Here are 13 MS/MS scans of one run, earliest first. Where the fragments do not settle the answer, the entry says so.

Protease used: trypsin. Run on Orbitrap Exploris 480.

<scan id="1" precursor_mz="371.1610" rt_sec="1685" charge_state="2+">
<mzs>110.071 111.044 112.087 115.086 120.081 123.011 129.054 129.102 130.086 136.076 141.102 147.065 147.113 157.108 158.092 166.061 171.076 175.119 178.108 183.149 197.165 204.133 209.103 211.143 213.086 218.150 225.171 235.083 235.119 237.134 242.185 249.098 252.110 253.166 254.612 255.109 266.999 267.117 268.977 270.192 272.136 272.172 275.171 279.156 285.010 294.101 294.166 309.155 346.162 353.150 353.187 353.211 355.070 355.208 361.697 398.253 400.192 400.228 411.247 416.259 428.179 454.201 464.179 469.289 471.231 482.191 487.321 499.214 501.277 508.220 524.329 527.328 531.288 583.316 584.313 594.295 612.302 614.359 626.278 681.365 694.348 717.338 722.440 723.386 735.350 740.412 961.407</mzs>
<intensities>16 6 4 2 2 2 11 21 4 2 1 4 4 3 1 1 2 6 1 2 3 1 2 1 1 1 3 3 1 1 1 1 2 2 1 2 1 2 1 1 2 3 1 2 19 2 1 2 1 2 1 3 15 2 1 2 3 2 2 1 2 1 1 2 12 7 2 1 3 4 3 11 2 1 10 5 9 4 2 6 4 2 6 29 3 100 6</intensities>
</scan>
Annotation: nothing assigned
Best candidate: not identified
Neutral mass: 740.307 Da

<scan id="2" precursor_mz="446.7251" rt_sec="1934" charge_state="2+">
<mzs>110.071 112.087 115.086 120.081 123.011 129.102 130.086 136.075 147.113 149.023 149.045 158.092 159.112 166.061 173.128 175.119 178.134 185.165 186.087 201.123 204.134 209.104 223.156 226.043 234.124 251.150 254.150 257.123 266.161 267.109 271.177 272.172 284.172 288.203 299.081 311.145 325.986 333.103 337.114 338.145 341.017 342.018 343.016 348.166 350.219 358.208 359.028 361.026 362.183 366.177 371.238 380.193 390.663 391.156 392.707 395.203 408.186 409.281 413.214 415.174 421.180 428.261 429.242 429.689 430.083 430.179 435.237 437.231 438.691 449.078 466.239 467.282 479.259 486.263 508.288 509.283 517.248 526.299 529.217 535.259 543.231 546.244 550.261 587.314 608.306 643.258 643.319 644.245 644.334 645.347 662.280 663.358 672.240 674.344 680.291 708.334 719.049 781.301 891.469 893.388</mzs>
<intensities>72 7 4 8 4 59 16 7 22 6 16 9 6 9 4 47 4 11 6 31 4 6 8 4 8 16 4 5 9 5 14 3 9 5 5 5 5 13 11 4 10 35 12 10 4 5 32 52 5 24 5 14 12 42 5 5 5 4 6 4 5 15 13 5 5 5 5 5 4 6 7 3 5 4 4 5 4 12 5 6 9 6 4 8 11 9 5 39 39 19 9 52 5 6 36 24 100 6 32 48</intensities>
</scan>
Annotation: nothing assigned
Best candidate: not identified
Neutral mass: 891.436 Da

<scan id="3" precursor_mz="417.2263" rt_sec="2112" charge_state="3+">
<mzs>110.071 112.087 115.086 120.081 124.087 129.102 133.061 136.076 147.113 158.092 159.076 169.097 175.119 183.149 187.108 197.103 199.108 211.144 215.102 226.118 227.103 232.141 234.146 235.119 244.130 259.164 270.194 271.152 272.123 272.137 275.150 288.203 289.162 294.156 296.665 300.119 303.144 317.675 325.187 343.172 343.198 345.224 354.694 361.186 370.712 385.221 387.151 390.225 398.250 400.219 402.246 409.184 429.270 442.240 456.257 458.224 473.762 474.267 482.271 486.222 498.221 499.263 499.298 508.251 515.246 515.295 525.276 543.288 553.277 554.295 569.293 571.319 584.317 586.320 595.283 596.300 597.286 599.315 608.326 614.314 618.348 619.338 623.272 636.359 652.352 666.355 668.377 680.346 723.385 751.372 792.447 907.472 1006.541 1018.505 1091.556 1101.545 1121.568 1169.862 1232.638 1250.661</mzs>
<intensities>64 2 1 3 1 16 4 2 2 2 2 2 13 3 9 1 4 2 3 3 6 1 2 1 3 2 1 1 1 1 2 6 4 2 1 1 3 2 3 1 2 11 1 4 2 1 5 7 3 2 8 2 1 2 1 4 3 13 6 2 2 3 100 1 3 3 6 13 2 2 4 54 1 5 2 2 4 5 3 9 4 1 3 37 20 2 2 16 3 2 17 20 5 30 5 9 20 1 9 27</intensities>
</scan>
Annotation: nothing assigned
Best candidate: not identified
Neutral mass: 1248.657 Da
A peptide near this m/z would explain some peaks: GREVTHPELGR (3+), giving y(1) 175.119, y(2) 232.141, b(3) 343.172, y(3) 345.224, b(4) 442.240, y(4) 474.267, b(5) 543.288, y(5) 571.319, b(6) 680.346

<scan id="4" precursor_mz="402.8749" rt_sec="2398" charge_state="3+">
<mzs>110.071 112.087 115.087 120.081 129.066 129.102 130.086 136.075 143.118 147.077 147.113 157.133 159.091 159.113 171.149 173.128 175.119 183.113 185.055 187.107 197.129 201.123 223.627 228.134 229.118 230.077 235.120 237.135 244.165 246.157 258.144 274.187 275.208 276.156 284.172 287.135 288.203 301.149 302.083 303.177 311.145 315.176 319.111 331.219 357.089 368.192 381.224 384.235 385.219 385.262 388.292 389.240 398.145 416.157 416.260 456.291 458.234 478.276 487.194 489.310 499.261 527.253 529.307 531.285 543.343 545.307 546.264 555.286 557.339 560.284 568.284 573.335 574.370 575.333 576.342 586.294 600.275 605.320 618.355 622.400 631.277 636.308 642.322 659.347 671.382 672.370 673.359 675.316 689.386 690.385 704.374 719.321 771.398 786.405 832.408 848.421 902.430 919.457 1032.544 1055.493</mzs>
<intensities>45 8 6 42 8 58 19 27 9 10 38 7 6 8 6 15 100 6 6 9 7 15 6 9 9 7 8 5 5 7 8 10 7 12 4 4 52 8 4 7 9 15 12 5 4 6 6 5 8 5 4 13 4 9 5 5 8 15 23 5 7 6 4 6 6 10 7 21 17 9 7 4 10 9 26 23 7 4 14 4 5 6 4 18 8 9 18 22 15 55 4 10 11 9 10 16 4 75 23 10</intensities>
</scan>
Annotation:
y(1): 175.119
y(2): 331.219
y(3) 2+: 223.627
y(7): 848.421
y(8): 919.457
y(9): 1032.544
y(5)-NH3: 631.277
y(8)-NH3: 902.430
a(2): 147.077
imm R-NH3: 112.087
Best candidate: SSIASISDDRR, probability 0.70
Neutral mass: 1205.603 Da

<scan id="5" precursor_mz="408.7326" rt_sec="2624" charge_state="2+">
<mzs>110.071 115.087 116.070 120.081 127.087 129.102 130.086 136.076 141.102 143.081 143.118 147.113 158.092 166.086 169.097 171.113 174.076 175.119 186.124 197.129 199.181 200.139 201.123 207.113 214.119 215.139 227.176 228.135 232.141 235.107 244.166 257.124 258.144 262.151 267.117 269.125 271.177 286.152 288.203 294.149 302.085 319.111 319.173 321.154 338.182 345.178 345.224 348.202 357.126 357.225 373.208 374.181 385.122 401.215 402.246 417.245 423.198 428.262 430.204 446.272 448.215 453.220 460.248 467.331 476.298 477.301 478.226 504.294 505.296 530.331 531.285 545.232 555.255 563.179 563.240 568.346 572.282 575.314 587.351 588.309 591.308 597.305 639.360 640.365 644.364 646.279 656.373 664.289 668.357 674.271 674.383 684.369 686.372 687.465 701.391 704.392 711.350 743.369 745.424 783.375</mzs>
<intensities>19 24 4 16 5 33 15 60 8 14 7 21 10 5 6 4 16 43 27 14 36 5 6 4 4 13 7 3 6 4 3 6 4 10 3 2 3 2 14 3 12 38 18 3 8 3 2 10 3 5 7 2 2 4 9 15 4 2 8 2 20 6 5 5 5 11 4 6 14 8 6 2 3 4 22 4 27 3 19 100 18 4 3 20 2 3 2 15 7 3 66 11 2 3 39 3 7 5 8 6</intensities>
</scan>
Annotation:
y(1): 175.119
y(2): 288.203
y(3): 417.245
y(4): 530.331
y(5): 587.351
y(6): 674.383
y(7): 745.424
b(2): 143.081
y(1)-NH3: 158.092
y(2)-NH3: 271.177
y(6)-H2O: 656.373
b(4)-H2O: 269.125
a(2): 115.087
int SGI: 258.144
Best candidate: AASGIEIR, probability 0.99
Modifications: none
Backbone bonds with an ion: 7 of 7
Neutral mass: 815.451 Da

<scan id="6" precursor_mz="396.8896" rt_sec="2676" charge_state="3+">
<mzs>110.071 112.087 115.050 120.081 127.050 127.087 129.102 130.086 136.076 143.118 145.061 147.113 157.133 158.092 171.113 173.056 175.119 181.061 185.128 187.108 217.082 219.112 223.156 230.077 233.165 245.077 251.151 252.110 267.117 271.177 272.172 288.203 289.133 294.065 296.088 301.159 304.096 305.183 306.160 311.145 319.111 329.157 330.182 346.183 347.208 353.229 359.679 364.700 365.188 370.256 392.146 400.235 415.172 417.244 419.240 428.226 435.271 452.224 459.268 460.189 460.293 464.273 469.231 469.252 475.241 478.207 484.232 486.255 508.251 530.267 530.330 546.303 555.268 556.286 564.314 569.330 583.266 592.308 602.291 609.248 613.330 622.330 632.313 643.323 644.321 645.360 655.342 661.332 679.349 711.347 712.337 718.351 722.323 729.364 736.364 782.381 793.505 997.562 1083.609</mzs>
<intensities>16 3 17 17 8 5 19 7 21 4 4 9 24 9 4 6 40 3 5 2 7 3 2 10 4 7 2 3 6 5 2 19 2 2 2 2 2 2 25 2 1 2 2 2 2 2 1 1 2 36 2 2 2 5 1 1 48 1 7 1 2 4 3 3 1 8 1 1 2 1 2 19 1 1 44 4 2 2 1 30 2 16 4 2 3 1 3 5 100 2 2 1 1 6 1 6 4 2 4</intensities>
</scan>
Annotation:
y(1): 147.113
y(4): 469.252
y(5): 632.313
y(6): 729.364
y(6) 2+: 365.188
b(3): 347.208
b(4): 460.293
b(8) 2+: 486.255
y(1)-H2O: 129.102
y(1)-NH3: 130.086
y(4)-NH3: 452.224
y(6)-NH3: 712.337
b(3)-NH3: 330.182
imm H: 110.071
imm F: 120.081
imm Y: 136.076
Best candidate: KFALPYNHAK, probability 0.85
Modifications: none
Backbone bonds with an ion: 6 of 9
Neutral mass: 1187.647 Da

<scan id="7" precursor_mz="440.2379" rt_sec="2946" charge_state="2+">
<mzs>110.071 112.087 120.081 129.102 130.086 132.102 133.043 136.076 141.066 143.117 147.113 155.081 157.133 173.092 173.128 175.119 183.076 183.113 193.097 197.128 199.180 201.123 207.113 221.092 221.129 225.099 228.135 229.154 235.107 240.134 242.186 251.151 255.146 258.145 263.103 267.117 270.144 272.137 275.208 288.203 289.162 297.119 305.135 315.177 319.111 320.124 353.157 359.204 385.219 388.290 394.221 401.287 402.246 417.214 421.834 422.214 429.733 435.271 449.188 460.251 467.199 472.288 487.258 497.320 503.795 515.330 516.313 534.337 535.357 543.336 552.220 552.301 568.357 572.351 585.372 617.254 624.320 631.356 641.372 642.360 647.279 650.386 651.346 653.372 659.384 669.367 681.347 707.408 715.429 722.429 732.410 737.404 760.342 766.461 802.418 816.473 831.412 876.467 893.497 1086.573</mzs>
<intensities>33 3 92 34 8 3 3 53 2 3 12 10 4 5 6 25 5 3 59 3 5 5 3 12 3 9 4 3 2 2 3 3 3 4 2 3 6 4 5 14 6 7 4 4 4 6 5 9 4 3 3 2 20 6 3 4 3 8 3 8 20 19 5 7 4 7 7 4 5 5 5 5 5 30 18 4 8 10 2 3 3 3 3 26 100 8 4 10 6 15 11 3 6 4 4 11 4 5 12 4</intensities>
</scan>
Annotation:
y(1): 175.119
y(2): 289.162
y(3): 402.246
y(4): 515.330
y(5): 572.351
y(6): 659.384
b(2): 221.092
y(2)-NH3: 272.137
y(3)-NH3: 385.219
y(4)-H2O: 497.320
y(6)-H2O: 641.372
y(6)-NH3: 642.360
a(2): 193.097
int SGL-H2O: 240.134
int SGL: 258.145
imm R-NH3: 112.087
imm Y: 136.076
Best candidate: GYSGLLNR, probability 0.98
Modifications: none
Backbone bonds with an ion: 6 of 7
Neutral mass: 878.461 Da

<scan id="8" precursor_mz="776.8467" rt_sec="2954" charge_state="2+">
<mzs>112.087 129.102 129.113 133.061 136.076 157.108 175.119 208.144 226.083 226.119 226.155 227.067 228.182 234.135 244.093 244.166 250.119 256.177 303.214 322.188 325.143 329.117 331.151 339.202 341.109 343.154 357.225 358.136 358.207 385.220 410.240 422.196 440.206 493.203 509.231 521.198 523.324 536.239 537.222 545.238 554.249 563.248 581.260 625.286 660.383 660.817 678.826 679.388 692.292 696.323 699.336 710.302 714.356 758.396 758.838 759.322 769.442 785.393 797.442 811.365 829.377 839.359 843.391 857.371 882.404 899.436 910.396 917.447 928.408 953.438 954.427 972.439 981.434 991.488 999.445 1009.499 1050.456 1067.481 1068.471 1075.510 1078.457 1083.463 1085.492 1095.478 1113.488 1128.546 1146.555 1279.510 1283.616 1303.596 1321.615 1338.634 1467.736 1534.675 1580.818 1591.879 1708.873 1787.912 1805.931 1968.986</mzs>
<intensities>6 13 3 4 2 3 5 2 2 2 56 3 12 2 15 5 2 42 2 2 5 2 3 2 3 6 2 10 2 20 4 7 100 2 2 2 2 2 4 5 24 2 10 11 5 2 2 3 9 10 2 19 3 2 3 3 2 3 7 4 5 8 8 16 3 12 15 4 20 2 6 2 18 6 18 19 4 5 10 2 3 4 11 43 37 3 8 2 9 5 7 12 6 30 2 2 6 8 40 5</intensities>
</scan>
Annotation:
y(1): 175.119
y(5): 625.286
y(6): 696.323
b(2): 244.093
b(6): 857.371
b(7): 928.408
y(1)-H2O: 157.108
y(9)-NH3 2+: 581.260
b(2)-H2O: 226.083
b(2)-NH3: 227.067
b(6)-H2O: 839.359
b(7)-H2O: 910.396
imm R-NH3: 112.087
imm R: 129.113
imm Y: 136.076
Best candidate: ENMRYYAESFSR, probability 0.30
Neutral mass: 1551.679 Da

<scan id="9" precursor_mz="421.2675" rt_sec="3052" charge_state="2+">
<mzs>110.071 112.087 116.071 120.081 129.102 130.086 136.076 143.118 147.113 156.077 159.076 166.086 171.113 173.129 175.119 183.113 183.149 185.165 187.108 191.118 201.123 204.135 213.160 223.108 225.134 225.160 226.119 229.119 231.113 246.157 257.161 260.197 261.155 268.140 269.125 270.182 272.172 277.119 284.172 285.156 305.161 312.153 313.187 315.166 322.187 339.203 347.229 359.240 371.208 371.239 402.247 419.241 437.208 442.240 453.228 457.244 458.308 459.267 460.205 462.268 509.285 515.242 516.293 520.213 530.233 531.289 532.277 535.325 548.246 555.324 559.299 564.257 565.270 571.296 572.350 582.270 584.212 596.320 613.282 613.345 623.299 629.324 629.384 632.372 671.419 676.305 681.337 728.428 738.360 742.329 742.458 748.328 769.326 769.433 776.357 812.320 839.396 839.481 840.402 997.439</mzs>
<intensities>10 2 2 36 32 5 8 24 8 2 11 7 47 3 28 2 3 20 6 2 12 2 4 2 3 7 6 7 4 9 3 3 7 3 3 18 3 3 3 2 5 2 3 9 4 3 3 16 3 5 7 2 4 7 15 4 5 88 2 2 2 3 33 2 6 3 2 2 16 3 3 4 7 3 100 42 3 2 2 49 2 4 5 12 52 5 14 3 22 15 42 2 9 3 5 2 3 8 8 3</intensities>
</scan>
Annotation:
y(1): 175.119
y(4): 402.247
y(5): 459.267
y(6): 572.350
y(7): 671.419
y(8): 742.458
b(2): 171.113
b(3): 270.182
y(5)-NH3: 442.240
y(6)-NH3: 555.324
a(2): 143.118
int IGGG: 285.156
imm R-NH3: 112.087
Best candidate: VAVIGGGLR, probability 0.90
Modifications: none
Backbone bonds with an ion: 6 of 8
Neutral mass: 840.520 Da

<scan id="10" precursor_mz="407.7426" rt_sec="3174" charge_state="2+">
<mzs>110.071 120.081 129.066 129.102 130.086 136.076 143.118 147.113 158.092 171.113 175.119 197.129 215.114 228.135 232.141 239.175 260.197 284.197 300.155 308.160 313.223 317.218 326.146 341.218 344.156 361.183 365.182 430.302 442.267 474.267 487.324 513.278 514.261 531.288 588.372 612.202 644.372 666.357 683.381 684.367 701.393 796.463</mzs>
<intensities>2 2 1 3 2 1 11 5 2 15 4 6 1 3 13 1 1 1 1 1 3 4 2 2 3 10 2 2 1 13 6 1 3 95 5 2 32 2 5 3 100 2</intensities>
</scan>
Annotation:
y(1): 175.119
y(2): 232.141
y(3): 361.183
y(4): 474.267
y(5): 531.288
y(6): 644.372
y(7): 701.393
b(2): 171.113
b(3): 284.197
b(4): 341.218
y(1)-NH3: 158.092
y(2)-NH3: 215.114
y(3)-NH3: 344.156
y(5)-H2O: 513.278
y(5)-NH3: 514.261
y(7)-H2O: 683.381
y(7)-NH3: 684.367
a(2): 143.118
a(4): 313.223
int GLG: 228.135
int GLE: 300.155
Best candidate: LGLGLEGR, probability 0.98
Modifications: none
Backbone bonds with an ion: 7 of 7
Neutral mass: 813.471 Da

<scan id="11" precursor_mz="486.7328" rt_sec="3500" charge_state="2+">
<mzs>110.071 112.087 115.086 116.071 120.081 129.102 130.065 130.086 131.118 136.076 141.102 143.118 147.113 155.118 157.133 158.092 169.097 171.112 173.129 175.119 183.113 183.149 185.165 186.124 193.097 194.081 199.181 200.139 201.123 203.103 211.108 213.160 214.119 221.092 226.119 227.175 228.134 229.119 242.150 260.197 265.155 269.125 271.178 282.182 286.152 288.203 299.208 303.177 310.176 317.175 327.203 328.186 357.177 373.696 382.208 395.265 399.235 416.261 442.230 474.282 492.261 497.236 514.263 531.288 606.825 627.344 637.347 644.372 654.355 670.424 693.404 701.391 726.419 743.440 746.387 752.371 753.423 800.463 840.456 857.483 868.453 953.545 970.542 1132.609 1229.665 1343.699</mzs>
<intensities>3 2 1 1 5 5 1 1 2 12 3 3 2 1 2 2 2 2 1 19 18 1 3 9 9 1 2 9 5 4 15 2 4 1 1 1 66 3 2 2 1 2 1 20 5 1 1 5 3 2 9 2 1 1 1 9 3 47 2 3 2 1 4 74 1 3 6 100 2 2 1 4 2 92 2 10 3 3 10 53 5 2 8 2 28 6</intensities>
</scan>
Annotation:
y(1): 175.119
y(2): 288.203
y(3): 474.282
y(4): 637.347
y(5): 752.371
b(2): 221.092
y(1)-NH3: 158.092
y(2)-NH3: 271.178
a(2): 193.097
imm R-NH3: 112.087
imm Y: 136.076
Best candidate: GYDYWLR, probability 0.80
Neutral mass: 971.451 Da

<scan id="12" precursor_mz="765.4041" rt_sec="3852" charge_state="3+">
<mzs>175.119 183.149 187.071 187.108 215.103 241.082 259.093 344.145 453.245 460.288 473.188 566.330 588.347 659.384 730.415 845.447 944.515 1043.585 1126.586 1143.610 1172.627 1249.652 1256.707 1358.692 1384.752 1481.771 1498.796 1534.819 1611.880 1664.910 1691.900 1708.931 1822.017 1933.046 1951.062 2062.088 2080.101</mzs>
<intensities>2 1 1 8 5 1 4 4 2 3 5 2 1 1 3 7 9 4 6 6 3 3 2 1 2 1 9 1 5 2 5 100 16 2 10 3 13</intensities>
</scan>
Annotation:
y(1): 175.119
y(4): 460.288
y(10): 1143.610
y(11): 1256.707
y(12): 1384.752
y(13): 1498.796
y(14): 1611.880
y(15): 1708.931
y(16): 1822.017
y(17): 1951.062
y(18): 2080.101
b(2): 215.103
b(3): 344.145
b(4): 473.188
y(10)-NH3: 1126.586
y(13)-NH3: 1481.771
y(15)-NH3: 1691.900
y(17)-H2O: 1933.046
y(18)-H2O: 2062.088
a(2): 187.108
int EE-H2O: 241.082
int EE: 259.093
int PINQ: 453.245
int PINQI: 566.330
Best candidate: DVEELPINQIPTVDRDTALR, probability 0.99
Modifications: none
Backbone bonds with an ion: 11 of 19
Neutral mass: 2293.190 Da

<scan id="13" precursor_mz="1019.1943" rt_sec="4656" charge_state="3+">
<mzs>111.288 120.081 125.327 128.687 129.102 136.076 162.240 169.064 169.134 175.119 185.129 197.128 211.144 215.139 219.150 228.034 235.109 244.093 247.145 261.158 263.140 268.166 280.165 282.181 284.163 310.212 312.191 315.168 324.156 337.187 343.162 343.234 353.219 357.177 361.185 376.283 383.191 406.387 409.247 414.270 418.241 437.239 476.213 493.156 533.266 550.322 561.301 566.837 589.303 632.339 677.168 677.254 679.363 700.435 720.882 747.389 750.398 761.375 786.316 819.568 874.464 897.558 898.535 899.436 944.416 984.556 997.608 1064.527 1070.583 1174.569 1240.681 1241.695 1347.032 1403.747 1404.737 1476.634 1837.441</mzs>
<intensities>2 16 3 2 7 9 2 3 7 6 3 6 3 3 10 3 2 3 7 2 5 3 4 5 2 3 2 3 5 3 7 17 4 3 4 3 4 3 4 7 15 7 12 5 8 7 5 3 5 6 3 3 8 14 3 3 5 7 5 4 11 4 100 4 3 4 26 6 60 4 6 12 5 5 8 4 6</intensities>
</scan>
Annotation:
y(1): 175.119
y(4): 418.241
y(5): 533.266
y(6): 632.339
y(7): 761.375
y(8): 874.464
y(10): 1070.583
y(12): 1240.681
y(13): 1403.747
b(2): 247.145
b(3): 361.185
b(4): 476.213
b(5): 589.303
a(2): 219.150
a(5): 561.301
int GLP: 268.166
int LPV: 310.212
int PPE: 324.156
int NDI: 343.162
int IPPE: 437.239
int PPEII: 550.322
int PPEIIE: 679.363
imm F: 120.081
imm Y: 136.076
Best candidate: FVNDIPPEIIEAANEYGLPVIEVDGSVR, probability 0.90
Modifications: none
Backbone bonds with an ion: 13 of 27
Neutral mass: 3054.561 Da